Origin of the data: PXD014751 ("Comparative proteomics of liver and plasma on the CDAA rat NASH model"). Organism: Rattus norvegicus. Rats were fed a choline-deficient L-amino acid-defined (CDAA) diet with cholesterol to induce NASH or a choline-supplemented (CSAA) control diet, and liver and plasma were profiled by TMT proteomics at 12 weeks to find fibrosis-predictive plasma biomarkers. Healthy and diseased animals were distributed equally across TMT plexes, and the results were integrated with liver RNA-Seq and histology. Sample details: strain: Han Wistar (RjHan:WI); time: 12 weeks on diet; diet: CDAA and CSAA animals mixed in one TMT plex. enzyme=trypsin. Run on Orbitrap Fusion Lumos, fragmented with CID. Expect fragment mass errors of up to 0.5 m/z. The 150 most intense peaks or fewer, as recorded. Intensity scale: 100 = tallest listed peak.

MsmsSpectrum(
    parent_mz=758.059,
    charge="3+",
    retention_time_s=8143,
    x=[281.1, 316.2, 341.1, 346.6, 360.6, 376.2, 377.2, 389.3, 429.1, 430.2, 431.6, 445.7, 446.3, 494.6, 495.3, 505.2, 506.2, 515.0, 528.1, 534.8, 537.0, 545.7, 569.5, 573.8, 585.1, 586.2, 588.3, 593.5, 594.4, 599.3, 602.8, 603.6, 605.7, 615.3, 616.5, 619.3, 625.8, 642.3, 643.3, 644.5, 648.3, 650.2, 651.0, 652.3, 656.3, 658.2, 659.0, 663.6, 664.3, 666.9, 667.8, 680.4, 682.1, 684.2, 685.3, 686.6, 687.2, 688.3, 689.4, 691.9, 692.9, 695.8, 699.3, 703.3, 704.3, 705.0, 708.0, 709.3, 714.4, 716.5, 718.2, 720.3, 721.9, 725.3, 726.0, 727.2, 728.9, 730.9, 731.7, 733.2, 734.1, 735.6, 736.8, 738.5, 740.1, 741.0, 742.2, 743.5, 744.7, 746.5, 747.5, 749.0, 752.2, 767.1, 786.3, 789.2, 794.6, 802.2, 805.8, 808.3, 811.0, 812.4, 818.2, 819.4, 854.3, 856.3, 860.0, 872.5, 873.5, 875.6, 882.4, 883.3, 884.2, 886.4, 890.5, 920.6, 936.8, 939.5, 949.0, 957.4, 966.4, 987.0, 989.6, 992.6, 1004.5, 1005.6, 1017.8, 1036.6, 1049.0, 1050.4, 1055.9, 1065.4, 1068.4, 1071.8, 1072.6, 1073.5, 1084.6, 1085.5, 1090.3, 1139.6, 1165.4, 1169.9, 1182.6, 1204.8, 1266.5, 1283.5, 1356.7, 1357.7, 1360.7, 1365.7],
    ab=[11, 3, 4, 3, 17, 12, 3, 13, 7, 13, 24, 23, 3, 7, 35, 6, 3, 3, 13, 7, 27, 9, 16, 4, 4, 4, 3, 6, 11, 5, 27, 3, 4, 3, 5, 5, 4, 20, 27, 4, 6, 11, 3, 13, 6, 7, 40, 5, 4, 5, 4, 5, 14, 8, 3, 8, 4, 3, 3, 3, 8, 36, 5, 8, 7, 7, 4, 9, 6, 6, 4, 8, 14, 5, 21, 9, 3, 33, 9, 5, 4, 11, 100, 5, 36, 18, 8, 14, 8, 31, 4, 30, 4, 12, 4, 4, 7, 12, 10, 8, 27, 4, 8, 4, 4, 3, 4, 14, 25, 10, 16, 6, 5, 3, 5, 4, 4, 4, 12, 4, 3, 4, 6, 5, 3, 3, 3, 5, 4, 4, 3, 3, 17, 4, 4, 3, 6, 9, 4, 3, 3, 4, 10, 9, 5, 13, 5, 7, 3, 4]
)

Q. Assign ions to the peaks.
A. 695.8 = b10(2+), 495.3 = b7(2+), 602.8 = b9(2+), 811.0 = b12(2+), 537.0 = b8-H2O(2+), 642.3 = y8(2+), 1068.4 = y6, 569.5 = b3, 882.4 = y5, 1283.5 = y8, 652.3 = y3, 376.2 = y1, 949.0 = b14(2+), 875.6 = b13-H2O(2+), 1182.6 = y7, 545.7 = b8(2+), 1204.8 = b9, 989.6 = b7, 883.3 = y5+i, 377.2 = y1+i

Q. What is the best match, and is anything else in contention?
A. (tmt)-PIEHGIITNWDDM(ox)EK(tmt) (prob. 99%)

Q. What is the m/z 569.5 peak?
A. m/z 569.5 = b3; the first 3 residues (PIE), charge 1+.

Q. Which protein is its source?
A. Actin, alpha skeletal muscle (Acta1, P68136), residues 72 to 86; it is shared, with other genes numbering 3.

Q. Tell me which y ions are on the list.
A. y1, y3, y5, y6, y7 and y8.

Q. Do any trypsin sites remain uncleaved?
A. It has none.